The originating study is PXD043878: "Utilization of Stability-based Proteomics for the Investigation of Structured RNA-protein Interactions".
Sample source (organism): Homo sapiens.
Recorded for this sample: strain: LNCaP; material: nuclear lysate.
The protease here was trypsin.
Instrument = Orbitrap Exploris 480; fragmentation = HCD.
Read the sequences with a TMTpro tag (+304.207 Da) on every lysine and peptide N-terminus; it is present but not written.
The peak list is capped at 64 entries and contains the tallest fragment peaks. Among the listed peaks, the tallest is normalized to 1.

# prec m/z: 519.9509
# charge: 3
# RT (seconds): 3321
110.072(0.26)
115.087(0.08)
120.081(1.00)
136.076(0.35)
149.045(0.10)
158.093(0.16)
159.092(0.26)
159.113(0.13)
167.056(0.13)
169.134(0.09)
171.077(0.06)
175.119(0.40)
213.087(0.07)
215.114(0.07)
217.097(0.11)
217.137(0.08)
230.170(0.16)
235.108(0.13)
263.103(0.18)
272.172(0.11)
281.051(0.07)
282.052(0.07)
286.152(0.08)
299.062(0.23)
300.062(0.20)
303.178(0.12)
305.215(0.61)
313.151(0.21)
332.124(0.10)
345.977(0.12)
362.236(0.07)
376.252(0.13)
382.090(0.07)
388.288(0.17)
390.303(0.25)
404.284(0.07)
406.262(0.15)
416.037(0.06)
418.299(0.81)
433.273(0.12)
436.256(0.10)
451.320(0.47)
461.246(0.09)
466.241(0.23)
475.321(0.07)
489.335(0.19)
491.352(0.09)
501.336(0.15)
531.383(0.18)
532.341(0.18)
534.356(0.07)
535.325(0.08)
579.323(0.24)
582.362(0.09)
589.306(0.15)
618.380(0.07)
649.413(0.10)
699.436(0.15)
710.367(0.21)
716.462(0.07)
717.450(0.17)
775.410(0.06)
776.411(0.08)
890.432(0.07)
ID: LTPTMMLYAGR
How sure: 99%
Chemical formula: C63[13C]7H117N15[15N]2O18S2; Mass error: -4.5 ppm; Matched intensity: 37%; Bond coverage: 7 of 10; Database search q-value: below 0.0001; Species: Homo sapiens; Precursor neutral mass: 1556.831 Da; Stretches of unproven order: T2-T4, A9-G10
Assignments:
y1 175.119
y3 303.178
y4 466.241
y5 579.323
y6 710.367
b1 418.299
b4 717.450
y1-NH3 158.093
y2-NH3 215.114
y3-NH3 286.152
b2-H2O 501.336
b4-H2O 699.436
a1 390.303
a2 491.352
Y immonium 136.076
tag ion 305.215